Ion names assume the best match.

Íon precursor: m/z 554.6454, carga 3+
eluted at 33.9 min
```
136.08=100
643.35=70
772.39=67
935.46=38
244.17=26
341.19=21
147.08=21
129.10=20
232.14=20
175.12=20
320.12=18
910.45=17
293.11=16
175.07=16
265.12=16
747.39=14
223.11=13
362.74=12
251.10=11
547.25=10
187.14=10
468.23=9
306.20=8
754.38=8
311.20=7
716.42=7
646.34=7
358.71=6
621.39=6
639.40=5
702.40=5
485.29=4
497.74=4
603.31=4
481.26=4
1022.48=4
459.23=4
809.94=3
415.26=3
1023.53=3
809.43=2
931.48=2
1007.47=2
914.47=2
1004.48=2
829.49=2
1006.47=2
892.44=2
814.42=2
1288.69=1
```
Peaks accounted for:
| m/z | ion |
|---|---|
| 136.08 | immonium Y |
| 244.17 | y2 |
| 129.10 | y1-H2O |
| 910.45 | y8 |
| 747.39 | y7 |
| 311.20 | b6-H2O(2+) |
| 646.34 | y6 |
| 621.39 | b6-H2O |
| 639.40 | b6 |
| 603.31 | y11-H2O(2+) |
| 1023.53 | y9 |
| 892.44 | y8-H2O |
Best hit: RKPGVTIYTDSSLPK, probability 90%
Mods: none | Molecular formula: C74H124N20O23 | Calculated mass: 1660.9148 Da | Mass error: -0.3 ppm | Bonds covered: 5 of 14 | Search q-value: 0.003 | Source protein: Zinc finger, MYM domain containing 1 (Zmym1, Q3TJB1) | Position in protein: 100-114 | Residues whose order the peaks leave open: R1-T6, D10-L13, P14-K15

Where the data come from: The biological material was derived from Mus musculus. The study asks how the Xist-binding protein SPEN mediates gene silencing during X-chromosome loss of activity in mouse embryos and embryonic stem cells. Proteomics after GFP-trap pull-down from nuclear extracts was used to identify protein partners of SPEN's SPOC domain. Protease: trypsin. The spectra come from Q Exactive HF-X, and fragmentation was by HCD.